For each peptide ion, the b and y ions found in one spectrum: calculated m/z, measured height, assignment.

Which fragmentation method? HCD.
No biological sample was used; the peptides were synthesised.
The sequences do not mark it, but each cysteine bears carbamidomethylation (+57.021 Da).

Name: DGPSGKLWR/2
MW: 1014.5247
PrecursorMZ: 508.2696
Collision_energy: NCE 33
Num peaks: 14
173.056 3 b2
175.119 24 y1
270.108 4 b3
330.203 2 y5²⁺
361.198 12 y2
373.719 9 y6²⁺
422.245 66 y7²⁺
450.756 100 y8²⁺
474.282 21 y3
602.377 11 y4
655.341 3 b7
659.399 49 y5
746.431 58 y6
843.484 12 y7

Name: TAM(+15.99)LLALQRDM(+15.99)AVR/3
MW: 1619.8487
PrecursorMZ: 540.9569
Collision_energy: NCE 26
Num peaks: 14
173.092 22 b2
175.119 2 y1
320.127 16 b3
382.198 4 y6²⁺
433.212 10 b4
446.227 6 y7²⁺
492.260 1 y4
502.769 14 y8²⁺
538.287 61 y9²⁺
546.296 3 b5
594.830 80 y10²⁺
651.372 91 y11²⁺
724.889 100 y12²⁺
760.408 9 y13²⁺

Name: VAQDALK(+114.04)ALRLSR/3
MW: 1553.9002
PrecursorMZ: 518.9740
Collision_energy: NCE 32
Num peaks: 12
171.113 16 b2
175.119 4 y1
299.171 2 b3
358.232 5 y6²⁺
375.235 2 y3
414.198 1 b4
479.301 11 y7²⁺
535.843 14 y8²⁺
571.362 35 y9²⁺
628.875 84 y10²⁺
692.905 100 y11²⁺
728.423 78 y12²⁺

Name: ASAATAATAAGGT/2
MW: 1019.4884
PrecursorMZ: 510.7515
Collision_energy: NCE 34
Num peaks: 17
120.066 66 y1
159.076 100 b2
177.087 27 y2
230.114 37 b3
234.108 5 y3
301.151 24 b4
305.146 13 y4
376.183 5 y5
402.198 11 b5
473.235 13 b6
477.230 8 y6
544.273 8 b7
548.267 2 y7
619.305 1 y8
645.320 4 b8
716.357 3 b9
844.416 1 b11

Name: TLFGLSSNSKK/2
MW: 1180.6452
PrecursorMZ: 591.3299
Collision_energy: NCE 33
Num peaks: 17
147.113 4 y1
215.139 47 b2
275.208 4 y2
362.207 1 b3
362.240 5 y3
382.219 3 y7²⁺
410.730 6 y8²⁺
419.229 4 b4
476.283 4 y4
484.264 28 y9²⁺
540.806 3 y10²⁺
563.315 12 y5
650.347 42 y6
763.431 16 y7
820.452 69 y8
967.521 100 y9
1080.605 1 y10